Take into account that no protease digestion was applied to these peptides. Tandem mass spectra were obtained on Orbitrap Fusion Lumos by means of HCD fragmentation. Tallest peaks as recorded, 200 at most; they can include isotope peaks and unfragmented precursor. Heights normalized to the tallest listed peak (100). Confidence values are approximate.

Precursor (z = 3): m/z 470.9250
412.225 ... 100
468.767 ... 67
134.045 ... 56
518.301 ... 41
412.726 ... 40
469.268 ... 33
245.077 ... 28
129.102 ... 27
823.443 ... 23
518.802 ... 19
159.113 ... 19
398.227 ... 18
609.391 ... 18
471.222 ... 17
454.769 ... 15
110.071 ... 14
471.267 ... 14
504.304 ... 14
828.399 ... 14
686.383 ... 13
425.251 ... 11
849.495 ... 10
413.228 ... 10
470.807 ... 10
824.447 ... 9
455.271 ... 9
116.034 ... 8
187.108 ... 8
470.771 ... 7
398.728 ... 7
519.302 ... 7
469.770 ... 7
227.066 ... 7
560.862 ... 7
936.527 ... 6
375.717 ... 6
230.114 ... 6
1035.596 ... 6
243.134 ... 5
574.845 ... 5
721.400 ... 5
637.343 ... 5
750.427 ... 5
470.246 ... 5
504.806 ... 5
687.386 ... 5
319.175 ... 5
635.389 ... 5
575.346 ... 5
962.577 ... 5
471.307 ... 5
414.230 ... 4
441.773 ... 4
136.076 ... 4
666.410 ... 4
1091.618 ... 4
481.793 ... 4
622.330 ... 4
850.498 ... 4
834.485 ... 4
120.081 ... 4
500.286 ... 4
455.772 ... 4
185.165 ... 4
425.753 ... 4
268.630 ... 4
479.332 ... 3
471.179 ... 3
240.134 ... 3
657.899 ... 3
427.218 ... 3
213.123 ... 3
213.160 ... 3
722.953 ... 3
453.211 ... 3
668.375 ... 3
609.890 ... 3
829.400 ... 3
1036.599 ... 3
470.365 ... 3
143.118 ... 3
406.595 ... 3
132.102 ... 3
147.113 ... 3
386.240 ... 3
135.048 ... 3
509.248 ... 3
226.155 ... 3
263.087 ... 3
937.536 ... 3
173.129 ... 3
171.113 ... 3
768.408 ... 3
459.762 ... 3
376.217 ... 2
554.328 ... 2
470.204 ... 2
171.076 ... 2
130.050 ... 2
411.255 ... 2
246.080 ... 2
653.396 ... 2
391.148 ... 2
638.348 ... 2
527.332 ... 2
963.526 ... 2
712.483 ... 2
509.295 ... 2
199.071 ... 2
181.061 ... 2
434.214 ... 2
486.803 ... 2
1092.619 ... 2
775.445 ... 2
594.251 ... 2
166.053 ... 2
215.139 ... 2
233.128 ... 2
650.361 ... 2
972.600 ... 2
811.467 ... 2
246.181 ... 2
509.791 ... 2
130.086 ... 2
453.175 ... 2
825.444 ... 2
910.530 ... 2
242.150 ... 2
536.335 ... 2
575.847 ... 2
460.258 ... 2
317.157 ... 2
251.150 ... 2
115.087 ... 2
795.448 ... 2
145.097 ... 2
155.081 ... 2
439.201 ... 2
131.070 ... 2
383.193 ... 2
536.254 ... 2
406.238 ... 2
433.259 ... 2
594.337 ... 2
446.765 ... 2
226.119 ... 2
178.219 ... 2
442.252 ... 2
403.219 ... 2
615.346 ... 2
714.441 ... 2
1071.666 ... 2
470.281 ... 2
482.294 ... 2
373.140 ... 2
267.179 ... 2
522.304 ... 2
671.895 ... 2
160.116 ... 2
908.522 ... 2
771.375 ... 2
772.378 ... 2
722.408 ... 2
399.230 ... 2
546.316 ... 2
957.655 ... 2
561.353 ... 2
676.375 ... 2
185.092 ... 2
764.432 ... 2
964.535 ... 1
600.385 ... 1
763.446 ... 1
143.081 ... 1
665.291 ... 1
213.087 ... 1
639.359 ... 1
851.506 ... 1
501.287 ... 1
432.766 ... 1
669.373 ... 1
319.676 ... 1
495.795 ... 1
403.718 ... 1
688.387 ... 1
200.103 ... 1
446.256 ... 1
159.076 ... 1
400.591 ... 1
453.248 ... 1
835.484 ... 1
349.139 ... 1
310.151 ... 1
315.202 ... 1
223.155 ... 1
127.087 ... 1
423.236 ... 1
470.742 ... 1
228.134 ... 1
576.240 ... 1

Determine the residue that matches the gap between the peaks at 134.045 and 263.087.
Here the gap is 129.042, a match for glutamate (E) with its residue mass of 129.043.

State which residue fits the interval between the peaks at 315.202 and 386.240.
The observed gap, 71.038, agrees with the residue mass of alanine (A), 71.037.

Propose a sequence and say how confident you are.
{"SVKAQTAHIVLED": "near certain, 99%"}

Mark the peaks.
m/z 134.045: y1
m/z 263.087: y2
m/z 187.108: b2
m/z 315.202: b3
m/z 386.240: b4
m/z 615.346: b6
m/z 686.383: b7
m/z 823.443: b8
m/z 412.225: b8++
m/z 936.527: b9
m/z 468.767: b9++
m/z 1035.596: b10
m/z 518.301: b10++
m/z 574.845: b11++
m/z 639.359: b12++
m/z 116.034: y1-H2O
m/z 245.077: y2-H2O
m/z 668.375: b7-H2O
m/z 403.219: b8-H2O++
m/z 459.762: b9-H2O++
m/z 460.258: b9-NH3++
m/z 509.295: b10-H2O++
m/z 159.113: a2
m/z 795.448: a8
m/z 185.165: int. IV-CO
m/z 200.103: int. AQ
m/z 213.160: int. IV
m/z 215.139: int. LE-CO
m/z 223.155: int. HI-CO
m/z 230.114: int. QT
m/z 243.134: int. LE
m/z 251.150: int. HI
m/z 310.151: int. TAH
m/z 423.236: int. TAHI
m/z 110.071: H immonium
m/z 135.048: y1 isotope
m/z 160.116: a2 isotope
m/z 246.080: y2-H2O isotope
m/z 403.718: b8-H2O++ isotope
m/z 412.726: b8++ isotope
m/z 413.228: b8++ 2nd isotope
m/z 469.268: b9++ isotope
m/z 469.770: b9++ 2nd isotope
m/z 518.802: b10++ isotope
m/z 519.302: b10++ 2nd isotope
m/z 575.346: b11++ isotope
m/z 575.847: b11++ 2nd isotope
m/z 669.373: b7-H2O isotope
m/z 687.386: b7 isotope
m/z 688.387: b7 2nd isotope
m/z 824.447: b8 isotope
m/z 825.444: b8 2nd isotope
m/z 937.536: b9 isotope
m/z 1036.599: b10 isotope

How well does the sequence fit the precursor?
Calculated m/z 470.9244 implies an error of +1.2 ppm.

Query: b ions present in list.
b2, b3, b4, b6, b7, b8, b9, b10, b11 and b12.

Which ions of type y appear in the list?
y1 and y2.